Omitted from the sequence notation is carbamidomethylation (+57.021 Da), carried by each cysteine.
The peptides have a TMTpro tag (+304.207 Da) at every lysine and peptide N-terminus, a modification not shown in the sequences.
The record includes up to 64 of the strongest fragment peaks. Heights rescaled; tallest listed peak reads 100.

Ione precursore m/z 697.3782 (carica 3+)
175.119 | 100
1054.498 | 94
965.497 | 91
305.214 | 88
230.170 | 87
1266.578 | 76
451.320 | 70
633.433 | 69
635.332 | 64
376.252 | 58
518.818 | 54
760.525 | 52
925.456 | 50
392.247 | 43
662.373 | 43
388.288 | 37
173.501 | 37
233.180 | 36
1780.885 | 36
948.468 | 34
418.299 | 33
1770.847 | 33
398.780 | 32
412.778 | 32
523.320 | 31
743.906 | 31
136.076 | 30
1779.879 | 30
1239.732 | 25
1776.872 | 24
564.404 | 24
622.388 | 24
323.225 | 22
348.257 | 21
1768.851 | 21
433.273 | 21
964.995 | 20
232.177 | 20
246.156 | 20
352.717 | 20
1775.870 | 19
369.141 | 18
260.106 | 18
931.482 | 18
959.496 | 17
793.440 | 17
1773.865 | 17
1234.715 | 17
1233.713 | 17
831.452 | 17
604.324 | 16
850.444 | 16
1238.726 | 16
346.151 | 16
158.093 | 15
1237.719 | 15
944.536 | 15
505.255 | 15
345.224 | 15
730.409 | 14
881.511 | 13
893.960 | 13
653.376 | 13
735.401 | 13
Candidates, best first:
#1 SKPDEGTYVCVAR (very high)
Chemical formula: C78[13C]14H150N20[15N]4O28S | Theoretical neutral mass: 2089.1123 Da | Bonds covered: 10 of 12 | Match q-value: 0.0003 | Observed mass: 2089.113 Da
Labelled peaks:
175.119 | 100 <y1>
1054.498 | 94 <y9>
965.497 | 91 <unknown>
305.214 | 88 <intact tag>
230.170 | 87 <unknown>
1266.578 | 76 <y11>
451.320 | 70 <unknown>
633.433 | 69 <unknown>
635.332 | 64 <unknown>
376.252 | 58 <unknown>
518.818 | 54 <b4^2>
760.525 | 52 <unknown>
925.456 | 50 <y8>
392.247 | 43 <b1>
662.373 | 43 <b7^2>
388.288 | 37 <unknown>
173.501 | 37 <unknown>
233.180 | 36 <unknown>
1780.885 | 36 <unknown>
948.468 | 34 <unknown>
418.299 | 33 <unknown>
1770.847 | 33 <unknown>
398.780 | 32 <unknown>
412.778 | 32 <b2^2>
523.320 | 31 <unknown>
743.906 | 31 <b8^2>
136.076 | 30 <imm. Y>
1779.879 | 30 <unknown>
1239.732 | 25 <unknown>
1776.872 | 24 <unknown>
564.404 | 24 <unknown>
622.388 | 24 <unknown>
323.225 | 22 <unknown>
348.257 | 21 <unknown>
1768.851 | 21 <unknown>
433.273 | 21 <unknown>
964.995 | 20 <unknown>
232.177 | 20 <unknown>
246.156 | 20 <y2>
352.717 | 20 <unknown>
1775.870 | 19 <unknown>
369.141 | 18 <unknown>
260.106 | 18 <unknown>
931.482 | 18 <unknown>
959.496 | 17 <unknown>
793.440 | 17 <b9^2>
1773.865 | 17 <unknown>
1234.715 | 17 <unknown>
1233.713 | 17 <unknown>
831.452 | 17 <unknown>
604.324 | 16 <y5>
850.444 | 16 <unknown>
1238.726 | 16 <unknown>
346.151 | 16 <unknown>
158.093 | 15 <y1-NH3>
1237.719 | 15 <unknown>
944.536 | 15 <unknown>
505.255 | 15 <y4>
345.224 | 15 <y3>
730.409 | 14 <unknown>
881.511 | 13 <unknown>
893.960 | 13 <unknown>
653.376 | 13 <unknown>
735.401 | 13 <unknown>

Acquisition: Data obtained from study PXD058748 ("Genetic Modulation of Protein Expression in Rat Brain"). The origin of the sample is Rattus norvegicus. Experimental condition: material: whole brain. Digestion of the proteins employed trypsin. Data were collected with HCD fragmentation on Orbitrap Fusion.